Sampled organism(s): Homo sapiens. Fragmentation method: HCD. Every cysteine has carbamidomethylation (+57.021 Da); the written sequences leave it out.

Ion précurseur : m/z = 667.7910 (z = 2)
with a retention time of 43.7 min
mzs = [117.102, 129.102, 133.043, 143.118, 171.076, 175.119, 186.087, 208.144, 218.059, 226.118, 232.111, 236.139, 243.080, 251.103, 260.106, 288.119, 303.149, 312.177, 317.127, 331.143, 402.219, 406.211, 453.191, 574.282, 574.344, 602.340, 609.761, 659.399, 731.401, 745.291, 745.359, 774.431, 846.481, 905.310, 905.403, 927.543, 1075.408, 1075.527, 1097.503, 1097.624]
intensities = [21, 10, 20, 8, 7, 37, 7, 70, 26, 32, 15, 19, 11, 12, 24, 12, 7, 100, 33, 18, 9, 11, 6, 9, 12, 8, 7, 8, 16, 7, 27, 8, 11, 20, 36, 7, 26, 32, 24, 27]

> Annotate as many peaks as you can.
175.119 [y1] | 312.177 [y2] | 453.191 [y7 2+] | 260.106 [b2] | 317.127 [b3] | 232.111 [a2] | 331.143 [CGL internal] | 133.043 [immonium C(cam)]

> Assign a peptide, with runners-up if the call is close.
VCGLCGNFDHR
Estimated probability: 0.99
Runners-up: -

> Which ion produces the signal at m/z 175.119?
The m/z 175.119 peak is y1, meaning the last residue (R), charge 1+.

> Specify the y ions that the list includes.
y1, y2 and y7.